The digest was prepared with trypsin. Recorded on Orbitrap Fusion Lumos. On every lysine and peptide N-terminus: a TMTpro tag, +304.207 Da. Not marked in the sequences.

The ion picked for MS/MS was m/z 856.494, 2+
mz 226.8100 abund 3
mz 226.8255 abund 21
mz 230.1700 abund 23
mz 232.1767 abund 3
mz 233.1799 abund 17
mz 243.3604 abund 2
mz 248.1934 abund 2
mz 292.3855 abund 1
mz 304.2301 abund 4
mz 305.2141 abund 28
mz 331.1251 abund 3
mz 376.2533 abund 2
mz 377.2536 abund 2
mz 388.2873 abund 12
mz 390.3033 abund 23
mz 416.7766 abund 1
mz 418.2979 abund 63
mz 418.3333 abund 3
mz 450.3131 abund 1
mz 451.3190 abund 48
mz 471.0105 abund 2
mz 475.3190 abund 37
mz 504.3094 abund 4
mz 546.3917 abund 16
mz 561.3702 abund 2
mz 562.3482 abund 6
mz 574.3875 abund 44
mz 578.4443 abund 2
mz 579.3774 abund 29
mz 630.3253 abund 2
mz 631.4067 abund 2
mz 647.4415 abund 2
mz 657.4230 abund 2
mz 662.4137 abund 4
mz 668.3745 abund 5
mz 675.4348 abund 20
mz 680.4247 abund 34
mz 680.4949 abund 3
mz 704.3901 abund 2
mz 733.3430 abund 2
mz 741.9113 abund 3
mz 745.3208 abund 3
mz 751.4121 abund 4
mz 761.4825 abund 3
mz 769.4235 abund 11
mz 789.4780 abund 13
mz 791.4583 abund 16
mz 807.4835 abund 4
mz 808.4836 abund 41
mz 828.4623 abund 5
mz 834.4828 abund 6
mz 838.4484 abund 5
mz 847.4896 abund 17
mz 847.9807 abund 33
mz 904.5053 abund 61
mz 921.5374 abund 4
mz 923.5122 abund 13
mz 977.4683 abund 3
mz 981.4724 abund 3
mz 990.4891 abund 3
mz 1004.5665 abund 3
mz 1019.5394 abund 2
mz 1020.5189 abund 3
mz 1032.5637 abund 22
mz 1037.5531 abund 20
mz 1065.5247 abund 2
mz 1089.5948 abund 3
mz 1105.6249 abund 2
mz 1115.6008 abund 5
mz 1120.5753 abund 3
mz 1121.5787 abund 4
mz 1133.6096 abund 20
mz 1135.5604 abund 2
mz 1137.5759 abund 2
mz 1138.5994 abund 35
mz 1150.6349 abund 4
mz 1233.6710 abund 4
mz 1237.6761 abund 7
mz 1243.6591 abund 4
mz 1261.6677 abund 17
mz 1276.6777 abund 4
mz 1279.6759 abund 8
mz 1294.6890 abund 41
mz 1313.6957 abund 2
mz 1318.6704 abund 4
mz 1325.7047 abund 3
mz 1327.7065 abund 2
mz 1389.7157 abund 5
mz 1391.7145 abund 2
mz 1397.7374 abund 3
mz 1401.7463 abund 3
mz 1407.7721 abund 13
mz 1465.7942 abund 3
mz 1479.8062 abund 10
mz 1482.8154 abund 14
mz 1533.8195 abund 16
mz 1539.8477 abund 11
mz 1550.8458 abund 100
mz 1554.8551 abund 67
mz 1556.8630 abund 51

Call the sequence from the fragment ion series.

A neutral mass of 1710.973 Da follows from the precursor at m/z 856.494 with charge 2+.

y series from the C-terminal end, starting value H2O + H+ (19.018):
y1 451.3190: +432.3012 = K(+304.21)
y2 579.3774: +128.0584 = Q
y3 680.4247: +101.0473 = T
y4 808.4836: +128.0589 = Q
y5 923.5122: +115.0286 = D
y6 1037.5531: +114.0409 = N
y7 1138.5994: +101.0463 = T
y8 1237.6761: +99.0767 = V
y9 1294.6890: +57.0129 = G
From the end of the y ladder to the whole peptide (MH+): 417.29 = L/I with the terminal +304.21

Beginning at a proton (1.007), read the b ions from the N-terminus:
b1 418.2979: +417.2906 = L/I with the terminal +304.21
b2 475.3190: +57.0211 = G
b3 574.3875: +99.0685 = V
b4 675.4348: +101.0473 = T
b5 789.4780: +114.0432 = N
b6 904.5053: +115.0273 = D
b7 1032.5637: +128.0584 = Q
b8 1133.6096: +101.0459 = T
b9 1261.6677: +128.0581 = Q
The gap from the last b ion to the whole peptide (MH+, less water) is 432.30, which corresponds to K(+304.21)

The matching peptide is LGVTNDQTQK; 1710.976 Da is its calculated mass. The mass differences alone cannot distinguish L from I.

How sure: 0.99
Fragment matches: cleaved tag (305.2141), internal TND (331.1251), a1 (390.3033), b1 (418.2979), y1 (451.3190), b2 (475.3190), a3 (546.3917), y2-H2O (561.3702), y2-NH3 (562.3482), b3 (574.3875), y2 (579.3774), a4 (647.4415), b4-H2O (657.4230), y3-H2O (662.4137), b4 (675.4348), y3 (680.4247), a5 (761.4825), b5 (789.4780), y4-NH3 (791.4583), y4 (808.4836), precursor-H2O^2+ (847.4896), precursor-NH3^2+ (847.9807), b6 (904.5053), y5 (923.5122), a7 (1004.5665), y6-H2O (1019.5394), y6-NH3 (1020.5189), b7 (1032.5637), y6 (1037.5531), b8-H2O (1115.6008), y7-NH3 (1121.5787), b8 (1133.6096), y7 (1138.5994), a9 (1233.6710), y8 (1237.6761), b9-H2O (1243.6591), b9 (1261.6677), y9-H2O (1276.6777), y9 (1294.6890)